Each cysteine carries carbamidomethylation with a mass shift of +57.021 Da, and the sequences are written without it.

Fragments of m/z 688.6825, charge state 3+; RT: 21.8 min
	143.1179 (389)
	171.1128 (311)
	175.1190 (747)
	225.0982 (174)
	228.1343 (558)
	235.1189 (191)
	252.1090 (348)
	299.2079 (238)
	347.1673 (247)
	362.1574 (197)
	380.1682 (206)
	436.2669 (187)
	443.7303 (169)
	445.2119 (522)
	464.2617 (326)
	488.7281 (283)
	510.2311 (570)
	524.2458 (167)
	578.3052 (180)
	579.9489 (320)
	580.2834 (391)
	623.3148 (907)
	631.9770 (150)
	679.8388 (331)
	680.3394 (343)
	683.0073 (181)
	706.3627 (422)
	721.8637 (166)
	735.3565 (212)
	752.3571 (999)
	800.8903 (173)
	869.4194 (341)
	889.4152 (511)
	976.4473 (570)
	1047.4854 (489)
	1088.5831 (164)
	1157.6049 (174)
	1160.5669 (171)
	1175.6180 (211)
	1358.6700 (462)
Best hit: GLGVHNQPTLASHQ(deam)IYGDR
P(correct): 0.99
Formula: C89H138N28O29; Monoisotopic mass: 2063.0185 Da; Share of listed intensity explained: 89%; Species: Methanothermobacter thermautotrophicus; Neutral mass: 2063.026 Da
Fragment annotation: a2 (143.1179); b2 (171.1128); y1 (175.1190); internal-SH (225.0982); b3 (228.1343); internal-HN (252.1090); y3 (347.1673); internal-HNQ (380.1682); a5 (436.2669); b9-H2O 2+ (443.7303); y7 2+ (445.2119); b5 (464.2617); y8 2+ (488.7281); y4 (510.2311); y9 2+ (524.2458); b6 (578.3052); y5 (623.3148); y17 3+ (631.9770); y12 2+ (679.8388); y12 2+ M+1 (680.3394); precursor-NH3 3+ (683.0073); b7 (706.3627); y13-NH3 2+ (735.3565); y6 (752.3571); y14 2+ (800.8903); y15 2+ (869.4194); y7 (889.4152); y8 (976.4473); y9 (1047.4854); b11 (1088.5831); b12-H2O (1157.6049); y10 (1160.5669); b12 (1175.6180); y12 (1358.6700)

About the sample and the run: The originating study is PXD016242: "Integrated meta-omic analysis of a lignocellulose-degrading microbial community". Conditions of this sample: organism: SEM1b microbial consortium (Ruminiclostridium thermocellum, Coprothermobacter proteolyticus, Methanothermobacter thermautotrophicus and others); material: cells from culture; medium: spruce cellulose medium; time: 23 h. Digestion protease: trypsin. Mass spectrometer: Q Exactive. Fragmentation method: HCD.